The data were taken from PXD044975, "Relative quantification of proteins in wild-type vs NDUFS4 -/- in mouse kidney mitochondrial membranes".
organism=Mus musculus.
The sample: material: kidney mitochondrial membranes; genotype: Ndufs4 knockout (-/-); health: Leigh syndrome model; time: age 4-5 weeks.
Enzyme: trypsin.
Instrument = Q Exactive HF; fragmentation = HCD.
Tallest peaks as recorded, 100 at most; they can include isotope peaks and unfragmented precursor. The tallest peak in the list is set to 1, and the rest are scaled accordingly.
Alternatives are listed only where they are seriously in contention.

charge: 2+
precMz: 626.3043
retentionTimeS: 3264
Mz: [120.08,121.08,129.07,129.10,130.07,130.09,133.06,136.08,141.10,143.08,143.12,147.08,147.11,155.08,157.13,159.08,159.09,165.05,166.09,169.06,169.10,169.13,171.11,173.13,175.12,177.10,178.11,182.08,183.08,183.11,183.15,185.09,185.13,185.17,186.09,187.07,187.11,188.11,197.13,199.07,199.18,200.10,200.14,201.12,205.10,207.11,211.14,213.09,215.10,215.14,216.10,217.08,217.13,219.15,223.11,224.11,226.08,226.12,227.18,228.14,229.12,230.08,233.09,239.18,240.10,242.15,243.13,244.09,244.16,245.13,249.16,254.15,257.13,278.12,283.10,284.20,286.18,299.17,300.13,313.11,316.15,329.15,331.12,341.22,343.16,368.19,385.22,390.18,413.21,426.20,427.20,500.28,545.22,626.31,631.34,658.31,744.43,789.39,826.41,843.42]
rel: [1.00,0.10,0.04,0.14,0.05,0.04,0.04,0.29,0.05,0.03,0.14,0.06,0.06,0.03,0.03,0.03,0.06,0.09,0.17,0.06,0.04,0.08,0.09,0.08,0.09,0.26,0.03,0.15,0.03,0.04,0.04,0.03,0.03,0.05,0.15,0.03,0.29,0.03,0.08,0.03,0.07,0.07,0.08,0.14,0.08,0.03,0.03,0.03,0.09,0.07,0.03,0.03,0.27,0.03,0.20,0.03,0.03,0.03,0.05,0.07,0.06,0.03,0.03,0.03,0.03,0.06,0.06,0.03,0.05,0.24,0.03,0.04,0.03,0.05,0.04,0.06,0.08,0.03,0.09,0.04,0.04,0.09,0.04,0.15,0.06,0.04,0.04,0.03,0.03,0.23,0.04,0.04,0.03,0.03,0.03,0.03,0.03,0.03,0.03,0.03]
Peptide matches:
1. GQNILDGGAPFY	medium
Interpreted peaks: 182.08 y1, 329.15 y2, 426.20 y3, 186.09 b2, 300.13 b3, 413.21 b4, 826.41 b9, 169.06 b2-NH3, 283.10 b3-NH3, 626.31 precursor^2, 226.12 internal GAP, 230.08 internal DGG, 341.22 internal NIL, 343.16 internal LDGG, 120.08 imm(F), 136.08 imm(Y), 121.08 imm(F) iso1